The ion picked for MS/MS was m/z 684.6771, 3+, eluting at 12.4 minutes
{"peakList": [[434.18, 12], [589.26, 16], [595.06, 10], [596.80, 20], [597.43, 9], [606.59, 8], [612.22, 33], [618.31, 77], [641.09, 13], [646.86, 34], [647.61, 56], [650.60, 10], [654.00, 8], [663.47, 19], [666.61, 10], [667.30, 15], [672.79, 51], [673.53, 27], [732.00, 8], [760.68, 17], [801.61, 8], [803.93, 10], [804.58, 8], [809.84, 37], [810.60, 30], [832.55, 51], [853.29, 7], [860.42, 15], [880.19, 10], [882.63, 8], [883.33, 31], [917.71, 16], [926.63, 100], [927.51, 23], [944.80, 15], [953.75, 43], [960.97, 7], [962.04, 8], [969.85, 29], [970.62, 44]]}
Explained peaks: 434.18 y4, 860.42 y8, 595.06 y11²⁺, 663.47 y12²⁺, 732.00 y13²⁺, 760.68 y14²⁺, 803.93 y15²⁺, 832.55 y16²⁺, 883.33 y17²⁺, 589.26 y17³⁺, 926.63 y18²⁺, 618.31 y18³⁺, 969.85 y19²⁺, 596.80 b12²⁺, 809.84 b16²⁺, 853.29 b17²⁺, 953.75 b19²⁺, 960.97 y19-H2O²⁺
Top hit: ISSTGSGHHRGDLVVDSAEK, 99%
Chemical formula: C84H138N28O32; Theoretical neutral mass: 2051.0032 Da; Precursor error: +3.1 ppm; Bond coverage: 13 of 19; Organism: Akkermansia muciniphila; Observed mass: 2051.009 Da

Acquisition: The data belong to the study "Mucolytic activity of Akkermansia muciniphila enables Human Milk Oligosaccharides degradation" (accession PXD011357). The sample originates from Akkermansia muciniphila ATCC BAA-835. Sample conditions: strain: Muc T (ATCC BAA-835); material: cells; genotype: wild type; medium: basal medium with 0.5% purified mucin; time: 15 h. Digestion protease: trypsin. MS/MS on LTQ Orbitrap, fragmentation by CID. Fragments were measured at unit resolution, so match them within 0.5 m/z.